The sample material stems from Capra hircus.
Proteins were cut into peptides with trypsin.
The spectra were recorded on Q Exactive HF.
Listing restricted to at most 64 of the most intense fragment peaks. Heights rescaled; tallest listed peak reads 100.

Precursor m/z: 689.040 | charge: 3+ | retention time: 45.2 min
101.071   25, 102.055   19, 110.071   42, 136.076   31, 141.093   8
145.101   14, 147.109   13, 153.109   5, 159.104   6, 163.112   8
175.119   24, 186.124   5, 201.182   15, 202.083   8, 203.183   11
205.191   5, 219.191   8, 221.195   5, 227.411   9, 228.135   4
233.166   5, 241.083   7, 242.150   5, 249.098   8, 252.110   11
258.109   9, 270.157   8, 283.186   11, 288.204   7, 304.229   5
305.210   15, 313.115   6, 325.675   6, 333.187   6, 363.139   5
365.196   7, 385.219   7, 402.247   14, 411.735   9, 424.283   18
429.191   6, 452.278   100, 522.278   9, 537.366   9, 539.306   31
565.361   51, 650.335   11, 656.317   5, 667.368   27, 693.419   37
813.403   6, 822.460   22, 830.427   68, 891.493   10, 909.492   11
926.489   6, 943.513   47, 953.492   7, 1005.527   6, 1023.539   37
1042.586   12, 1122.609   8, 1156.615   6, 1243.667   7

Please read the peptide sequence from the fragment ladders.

The 3+ precursor at m/z 689.040 corresponds to a neutral mass of 2064.098 Da.

y series, read from the C-terminus, starting from water plus a proton (19.018):
y1 175.119: +156.101 = R
y2 288.204: +113.085 = L/I
y3 402.247: +114.043 = N
y4 539.306: +137.059 = H
y5 667.368: +128.062 = Q
y6 830.427: +163.059 = Y
y7 943.513: +113.086 = L/I
y8 1042.586: +99.073 = V
y9 1156.615: +114.029 = N
Difference between MH+ and the last y ion: 908.49 = an unread stretch

b series read N-terminus first; origin at a proton (1.007):
b1 452.278: +451.271 = F with the terminal +304.21
b2 565.361: +113.083 = L/I
b3 693.419: +128.058 = Q
b4 822.460: +129.041 = E
b5 909.492: +87.032 = S
b6 1023.539: +114.047 = N
b7 1122.609: +99.070 = V

(+304.21)-FLQESNVLYQHNLR, calculated mass 2064.106 Da, is the peptide that was matched. Caveat: nothing in these steps tells L from I.

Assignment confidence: 99%
Annotated peaks:
  101.071 imm(Q)
  102.055 imm(E)
  110.071 imm(H)
  136.076 imm(Y)
  175.119 y1
  202.083 SN internal
  228.135 NL internal
  242.150 LQ internal
  252.110 HN internal
  258.109 QE internal
  270.157 y4^2+
  288.204 y2
  325.675 y5-NH3^2+
  365.196 HNL internal
  385.219 y3-NH3
  402.247 y3
  424.283 a1
  429.191 YQH internal
  452.278 b1
  522.278 y4-NH3
  537.366 a2
  539.306 y4
  565.361 b2
  650.335 y5-NH3
  667.368 y5
  693.419 b3
  813.403 y6-NH3
  822.460 b4
  830.427 y6
  891.493 b5-H2O
  909.492 b5
  926.489 y7-NH3
  943.513 y7
  1005.527 b6-H2O
  1023.539 b6
  1042.586 y8
  1122.609 b7
  1156.615 y9
  1243.667 y10